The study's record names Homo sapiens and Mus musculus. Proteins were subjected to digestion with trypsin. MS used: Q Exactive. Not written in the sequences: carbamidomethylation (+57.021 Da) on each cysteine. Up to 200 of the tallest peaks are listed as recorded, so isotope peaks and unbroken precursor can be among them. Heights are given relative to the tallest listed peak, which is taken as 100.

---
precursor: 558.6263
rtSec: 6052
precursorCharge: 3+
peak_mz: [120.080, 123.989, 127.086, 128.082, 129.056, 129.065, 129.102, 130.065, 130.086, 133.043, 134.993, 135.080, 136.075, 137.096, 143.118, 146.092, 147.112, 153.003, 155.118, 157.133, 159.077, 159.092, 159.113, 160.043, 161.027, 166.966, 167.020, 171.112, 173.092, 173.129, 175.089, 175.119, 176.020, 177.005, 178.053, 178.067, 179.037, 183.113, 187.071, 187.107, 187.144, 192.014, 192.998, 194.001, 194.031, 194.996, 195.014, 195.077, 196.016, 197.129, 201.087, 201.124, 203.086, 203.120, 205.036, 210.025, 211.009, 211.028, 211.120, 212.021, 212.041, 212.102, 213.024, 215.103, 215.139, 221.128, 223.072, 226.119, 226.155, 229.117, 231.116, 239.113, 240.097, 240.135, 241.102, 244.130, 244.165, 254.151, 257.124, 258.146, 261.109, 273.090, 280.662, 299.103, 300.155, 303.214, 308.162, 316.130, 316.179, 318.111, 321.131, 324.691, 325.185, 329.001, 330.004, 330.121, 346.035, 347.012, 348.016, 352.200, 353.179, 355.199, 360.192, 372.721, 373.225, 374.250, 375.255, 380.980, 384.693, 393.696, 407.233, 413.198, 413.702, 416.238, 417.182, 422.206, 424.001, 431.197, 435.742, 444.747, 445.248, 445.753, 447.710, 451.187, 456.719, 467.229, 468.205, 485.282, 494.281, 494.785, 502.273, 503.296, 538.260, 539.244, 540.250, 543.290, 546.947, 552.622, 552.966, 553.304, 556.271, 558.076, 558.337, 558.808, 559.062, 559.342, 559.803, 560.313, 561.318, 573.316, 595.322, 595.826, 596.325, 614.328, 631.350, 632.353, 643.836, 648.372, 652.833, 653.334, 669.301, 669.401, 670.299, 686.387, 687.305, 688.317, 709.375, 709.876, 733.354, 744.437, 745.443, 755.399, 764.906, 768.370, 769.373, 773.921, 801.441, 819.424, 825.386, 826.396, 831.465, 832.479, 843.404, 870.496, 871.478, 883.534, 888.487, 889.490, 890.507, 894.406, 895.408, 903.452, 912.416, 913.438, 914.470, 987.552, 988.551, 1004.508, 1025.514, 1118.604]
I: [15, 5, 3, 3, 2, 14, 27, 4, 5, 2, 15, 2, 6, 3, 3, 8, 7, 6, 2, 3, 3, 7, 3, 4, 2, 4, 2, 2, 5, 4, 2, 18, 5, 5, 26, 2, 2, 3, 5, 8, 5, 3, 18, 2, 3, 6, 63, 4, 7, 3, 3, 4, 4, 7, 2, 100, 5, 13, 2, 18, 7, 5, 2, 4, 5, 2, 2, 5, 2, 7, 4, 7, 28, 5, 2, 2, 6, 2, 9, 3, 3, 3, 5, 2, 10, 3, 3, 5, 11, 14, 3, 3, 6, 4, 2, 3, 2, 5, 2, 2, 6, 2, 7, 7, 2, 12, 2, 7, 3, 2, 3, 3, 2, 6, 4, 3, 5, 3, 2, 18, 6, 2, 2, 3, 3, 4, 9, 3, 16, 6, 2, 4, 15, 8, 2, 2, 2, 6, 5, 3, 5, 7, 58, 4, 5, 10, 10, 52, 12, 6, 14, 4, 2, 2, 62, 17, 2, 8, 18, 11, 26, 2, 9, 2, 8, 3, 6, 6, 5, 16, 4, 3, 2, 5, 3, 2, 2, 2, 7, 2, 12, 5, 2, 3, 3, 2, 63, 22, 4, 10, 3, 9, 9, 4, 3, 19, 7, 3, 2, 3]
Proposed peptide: QQIDAMVGSLAGEAKR
Estimated confidence: very high
Alternatives: none
Calculated monoisotopic mass: 1672.8567 Da
Precursor mass error: +0.2 ppm
Backbone bonds with an ion: 14 of 15
Fragment matches: 129.065 is int(AG) | 159.077 is int(DA-CO) | 173.092 is int(EA-CO) | 173.129 is int(SL-CO) | 175.089 is int(AM-CO) | 175.119 is y1 | 183.113 is int(SL-H2O) | 187.071 is int(DA) | 201.087 is int(EA) | 201.124 is int(SL) | 203.086 is int(AM) | 203.120 is int(MV-CO) | 226.119 is int(VGS-H2O) | 229.117 is int(ID) | 231.116 is int(MV) | 239.113 is b2-H2O | 240.097 is b2-NH3 | 240.135 is int(GSL-H2O) | 241.102 is b2-NH3 M+1 | 244.130 is int(VGS) | 257.124 is b2 | 258.146 is int(GSL) | 280.662 is y5++ | 300.155 is int(IDA) | 303.214 is y2 | 316.179 is y6++ | 318.111 is int(DAM) | 352.200 is b3-H2O | 353.179 is b3-NH3 | 372.721 is y7++ | 373.225 is y7++ M+1 | 374.250 is y3 | 375.255 is y3 M+1 | 407.233 is y8-H2O++ | 416.238 is y8++ | 417.182 is int(DAMV) | 431.197 is int(IDAM) | 435.742 is y9-H2O++ | 444.747 is y9++ | 445.248 is y9++ M+1 | 445.753 is y9++ M+2 | 468.205 is b4-NH3 | 485.282 is y4-H2O | 494.281 is y10++ | 494.785 is y10++ M+1 | 503.296 is y4 | 538.260 is b5-H2O | 539.244 is b5-NH3 | 540.250 is b5-NH3 M+1 | 543.290 is y5-NH3 | 552.622 is p-H2O+++ | 556.271 is b5 | 560.313 is y5 | 561.318 is y5 M+1 | 595.322 is y12++ | 595.826 is y12++ M+1 | 596.325 is y12++ M+2 | 614.328 is y6-NH3 | 631.350 is y6 | 632.353 is y6 M+1 | 652.833 is y13++ | 653.334 is y13++ M+1 | 669.301 is b6-H2O | 670.299 is b6-H2O M+1 | 687.305 is b6 | 709.375 is y14++ | 709.876 is y14++ M+1 | 744.437 is y7 | 745.443 is y7 M+1 | 768.370 is b7-H2O | 769.373 is b7-H2O M+1 | 825.386 is b8-H2O | 826.396 is b8-H2O M+1 | 831.465 is y8 | 843.404 is b8 | 888.487 is y9 | 889.490 is y9 M+1 | 912.416 is b9-H2O | 987.552 is y10 | 988.551 is y10 M+1 | 1025.514 is b10-H2O | 1118.604 is y11